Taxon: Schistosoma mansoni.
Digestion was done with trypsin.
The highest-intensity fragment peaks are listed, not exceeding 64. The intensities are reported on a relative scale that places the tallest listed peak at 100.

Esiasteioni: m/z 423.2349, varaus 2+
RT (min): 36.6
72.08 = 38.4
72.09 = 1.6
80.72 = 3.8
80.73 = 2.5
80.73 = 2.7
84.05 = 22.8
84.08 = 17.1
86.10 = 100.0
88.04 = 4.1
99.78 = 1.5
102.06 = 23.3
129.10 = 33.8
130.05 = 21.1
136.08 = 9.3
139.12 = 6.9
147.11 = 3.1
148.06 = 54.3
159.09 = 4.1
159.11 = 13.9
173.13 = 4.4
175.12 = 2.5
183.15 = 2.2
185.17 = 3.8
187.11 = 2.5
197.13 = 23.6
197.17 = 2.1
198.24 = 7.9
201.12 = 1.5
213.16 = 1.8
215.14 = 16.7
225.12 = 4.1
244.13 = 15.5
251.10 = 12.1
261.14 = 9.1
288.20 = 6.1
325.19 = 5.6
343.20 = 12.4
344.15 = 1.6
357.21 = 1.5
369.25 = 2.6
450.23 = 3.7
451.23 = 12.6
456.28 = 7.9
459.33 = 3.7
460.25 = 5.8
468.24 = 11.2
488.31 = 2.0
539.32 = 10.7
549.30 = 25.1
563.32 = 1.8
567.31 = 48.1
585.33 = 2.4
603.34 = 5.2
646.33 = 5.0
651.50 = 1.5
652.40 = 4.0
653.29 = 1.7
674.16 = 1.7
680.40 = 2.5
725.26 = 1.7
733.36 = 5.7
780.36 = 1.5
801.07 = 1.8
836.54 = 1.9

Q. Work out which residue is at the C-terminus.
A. Glutamate, written E.

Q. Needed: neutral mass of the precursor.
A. 844.455 Da, from (m/z − 1.00728) × 2.

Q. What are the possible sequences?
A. ELDKVLE 0.95

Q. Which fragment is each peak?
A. y1 148.06; y2 261.14; y4 488.31; y5 603.34; b5 585.33; y1-H2O 130.05; b2-H2O 225.12; b4-H2O 468.24; b5-H2O 567.31; b6-H2O 680.40; a1 102.06; a2 215.14; internal VL-CO 185.17; internal VL 213.16; internal DK 244.13; internal DKV 343.20; internal LDK 357.21; internal LDKV 456.28; V immonium 72.08; E-H2O immonium 84.05; K-NH3 immonium 84.08; L/I immonium 86.10; D immonium 88.04

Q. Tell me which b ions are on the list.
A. b5.

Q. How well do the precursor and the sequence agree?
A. The m/z should be 423.2344 in theory, so the error is +1.2 ppm.

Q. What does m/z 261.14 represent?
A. The peak at m/z 261.14 is assigned to y2, which represents the last 2 residues (LE), charge 1+.